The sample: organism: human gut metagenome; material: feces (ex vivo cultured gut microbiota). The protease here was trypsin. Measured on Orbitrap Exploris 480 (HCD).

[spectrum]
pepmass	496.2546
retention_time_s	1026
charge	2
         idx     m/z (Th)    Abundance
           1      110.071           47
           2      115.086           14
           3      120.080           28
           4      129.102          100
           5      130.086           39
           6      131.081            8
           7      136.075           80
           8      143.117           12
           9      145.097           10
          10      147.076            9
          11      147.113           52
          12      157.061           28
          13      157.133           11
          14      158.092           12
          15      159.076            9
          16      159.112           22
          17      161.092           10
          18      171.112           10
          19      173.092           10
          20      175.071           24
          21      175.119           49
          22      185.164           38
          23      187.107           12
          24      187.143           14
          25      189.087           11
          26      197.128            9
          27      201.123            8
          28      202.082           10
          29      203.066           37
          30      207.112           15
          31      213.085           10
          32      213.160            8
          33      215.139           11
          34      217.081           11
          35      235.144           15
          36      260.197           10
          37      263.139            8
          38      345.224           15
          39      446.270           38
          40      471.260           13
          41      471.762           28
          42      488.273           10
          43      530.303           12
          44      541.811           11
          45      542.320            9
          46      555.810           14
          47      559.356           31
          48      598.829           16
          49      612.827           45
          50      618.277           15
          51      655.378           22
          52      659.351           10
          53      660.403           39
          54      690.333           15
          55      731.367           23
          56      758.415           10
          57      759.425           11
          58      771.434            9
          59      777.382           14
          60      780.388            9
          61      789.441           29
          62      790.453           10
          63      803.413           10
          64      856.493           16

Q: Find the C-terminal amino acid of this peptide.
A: That is arginine (R).

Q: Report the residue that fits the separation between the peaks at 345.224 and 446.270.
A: The two peaks differ by 101.046; this matches threonine (T), residue mass 101.048.

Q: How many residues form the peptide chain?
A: The peptide is 9 residues long.

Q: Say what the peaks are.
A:
* 175.119 = y1
* 660.403 = y6
* 446.270 = y4
* 203.066 = b2
* 559.356 = y5
* 789.441 = y7
* 175.071 = a2
* 345.224 = y3
* 158.092 = y1-NH3
* 771.434 = y7-H2O

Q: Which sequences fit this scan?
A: SDETLTAVR
Confidence in the match: 99%
Next best: -